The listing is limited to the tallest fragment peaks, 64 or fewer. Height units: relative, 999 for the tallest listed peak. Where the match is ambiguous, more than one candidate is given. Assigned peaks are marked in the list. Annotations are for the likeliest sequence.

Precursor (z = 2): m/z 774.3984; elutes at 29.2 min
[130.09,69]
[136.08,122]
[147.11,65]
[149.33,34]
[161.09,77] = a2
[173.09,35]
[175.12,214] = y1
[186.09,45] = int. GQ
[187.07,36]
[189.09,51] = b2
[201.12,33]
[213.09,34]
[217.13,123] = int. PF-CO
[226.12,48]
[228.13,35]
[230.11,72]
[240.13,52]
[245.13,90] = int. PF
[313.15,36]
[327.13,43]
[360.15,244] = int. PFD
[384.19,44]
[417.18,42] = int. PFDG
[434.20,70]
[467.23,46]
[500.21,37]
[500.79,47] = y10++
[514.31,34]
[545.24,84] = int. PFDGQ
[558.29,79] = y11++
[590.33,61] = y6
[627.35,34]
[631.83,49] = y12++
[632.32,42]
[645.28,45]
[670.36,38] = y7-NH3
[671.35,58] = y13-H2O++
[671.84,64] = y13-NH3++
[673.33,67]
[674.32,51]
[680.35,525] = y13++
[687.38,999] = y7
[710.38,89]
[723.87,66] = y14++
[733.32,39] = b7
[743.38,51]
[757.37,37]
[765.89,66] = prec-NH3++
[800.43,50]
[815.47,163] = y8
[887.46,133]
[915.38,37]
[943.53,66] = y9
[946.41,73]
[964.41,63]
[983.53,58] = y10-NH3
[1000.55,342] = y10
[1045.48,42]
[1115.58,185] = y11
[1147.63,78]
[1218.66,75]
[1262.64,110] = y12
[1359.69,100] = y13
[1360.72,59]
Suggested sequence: TSPFDGQKPGTSGLR, high
Monoisotopic mass: 1546.7740 Da; Precursor mass error: +5.3 ppm; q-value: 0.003; Observed mass: 1546.782 Da; Order not shown by the fragments: G10-L14

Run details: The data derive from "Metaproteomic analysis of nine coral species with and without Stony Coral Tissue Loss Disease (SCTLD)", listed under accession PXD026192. Sample details: organism: Meandrina meandrites; material: coral nubbin (tissue with skeleton). Digestion enzyme: trypsin. Run on Orbitrap Fusion Lumos.